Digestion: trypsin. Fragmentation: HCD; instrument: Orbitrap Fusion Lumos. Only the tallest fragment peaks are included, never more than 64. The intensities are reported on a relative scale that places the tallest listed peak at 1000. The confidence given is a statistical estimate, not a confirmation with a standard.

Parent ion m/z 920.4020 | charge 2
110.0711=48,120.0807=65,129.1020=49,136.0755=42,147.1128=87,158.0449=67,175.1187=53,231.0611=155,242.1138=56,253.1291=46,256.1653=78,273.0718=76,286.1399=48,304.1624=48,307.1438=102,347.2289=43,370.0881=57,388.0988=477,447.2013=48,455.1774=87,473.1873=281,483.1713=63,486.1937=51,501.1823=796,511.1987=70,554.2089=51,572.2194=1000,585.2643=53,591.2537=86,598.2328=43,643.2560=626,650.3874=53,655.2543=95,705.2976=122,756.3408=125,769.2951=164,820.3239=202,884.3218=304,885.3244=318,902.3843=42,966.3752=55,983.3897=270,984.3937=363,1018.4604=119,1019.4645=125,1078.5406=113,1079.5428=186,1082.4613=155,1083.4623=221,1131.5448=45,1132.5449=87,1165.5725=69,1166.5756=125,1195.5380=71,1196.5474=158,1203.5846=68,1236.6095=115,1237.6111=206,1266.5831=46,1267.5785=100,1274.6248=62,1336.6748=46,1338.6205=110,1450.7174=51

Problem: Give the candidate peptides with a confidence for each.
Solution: DDELTALVVDNGSGM(ox)C(cam)K [fairly high, 90%]

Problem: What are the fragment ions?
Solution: {"y1-H2O": 129.10, "y1": 147.11, "b2": 231.06, "y2": 307.14, "y4-CH4SO": 447.20, "b4-H2O": 455.18, "b4": 473.19, "y4": 511.20, "y6-CH4SO": 591.25, "y5": 598.23, "y6": 655.25, "y7-CH4SO": 705.30, "y7": 769.30, "y8-CH4SO": 820.32, "y8": 884.32, "y8 iso1": 885.32, "y9": 983.39, "y10-CH4SO": 1018.46, "y10-CH4SO iso1": 1019.46, "y10": 1082.46, "y11-CH4SO": 1131.54, "y11": 1195.54, "y12": 1266.58}

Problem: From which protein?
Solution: Beta-actin-like protein 2 (Actbl2, Q8BFZ3), residues 3 to 19.

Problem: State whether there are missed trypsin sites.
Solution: The peptide contains none.

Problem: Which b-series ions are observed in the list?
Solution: b2 and b4.